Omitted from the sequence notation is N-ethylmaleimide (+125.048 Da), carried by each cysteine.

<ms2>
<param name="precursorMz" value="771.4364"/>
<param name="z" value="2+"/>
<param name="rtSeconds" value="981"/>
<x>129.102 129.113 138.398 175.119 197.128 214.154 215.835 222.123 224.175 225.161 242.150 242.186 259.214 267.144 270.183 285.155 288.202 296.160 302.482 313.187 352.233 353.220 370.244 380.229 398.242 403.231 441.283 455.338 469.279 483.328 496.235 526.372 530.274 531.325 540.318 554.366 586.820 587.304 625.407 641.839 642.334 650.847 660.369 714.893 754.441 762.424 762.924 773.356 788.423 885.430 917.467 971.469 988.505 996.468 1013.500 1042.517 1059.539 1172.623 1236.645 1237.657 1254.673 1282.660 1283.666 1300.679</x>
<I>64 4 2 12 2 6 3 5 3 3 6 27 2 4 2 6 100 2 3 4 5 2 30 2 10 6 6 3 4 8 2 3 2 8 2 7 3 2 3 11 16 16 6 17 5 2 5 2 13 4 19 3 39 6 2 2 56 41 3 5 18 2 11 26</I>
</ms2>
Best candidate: LKQLAAEQEKDIR
Match confidence: 99%
Modified residues: none | Chemical formula: C66H116N20O22 | Calculated monoisotopic mass: 1540.8573 Da | Precursor error: +0.6 ppm | Matched intensity: 80% | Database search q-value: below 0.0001 | Neutral mass: 1540.858 Da
Peaks accounted for:
y2 288.202
y9 1059.539
y10 1172.623
y8 988.505
b3 370.244
b2 242.186
y11 1300.679
y7 917.467
b11 1254.673
y12²⁺ 714.893
y11-NH3²⁺ 642.334
y11²⁺ 650.847
y6 788.423
y1 175.119
y11-H2O²⁺ 641.839
y11-NH3 1283.666
y4 531.325
b4 483.328
b5 554.366
QL internal 242.150
y3 403.231
y5 660.369
QL-CO internal 214.154
KQLA internal 441.283
prec-NH3²⁺ 762.924
b7 754.441
b3-H2O 352.233
QLA internal 313.187
immonium R 129.113
b6 625.407
y10²⁺ 586.820
b2-H2O 224.175
y8-NH3 971.469
a5 526.372
b2-NH3 225.161
b11-H2O 1236.645
y9²⁺ 530.274
b3-NH3 353.220
y9-NH3 1042.517
y11-H2O 1282.660
prec-H2O²⁺ 762.424

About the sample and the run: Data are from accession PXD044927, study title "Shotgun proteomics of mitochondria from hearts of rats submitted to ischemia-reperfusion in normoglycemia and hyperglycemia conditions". Organism: Rattus norvegicus. Experimental condition: material: cardiac mitochondria; treatment: ex vivo ischemia-reperfusion; medium: hyperglycemic Krebs-Henseleit buffer. enzyme=trypsin. Tandem mass spectra were obtained on Q Exactive HF.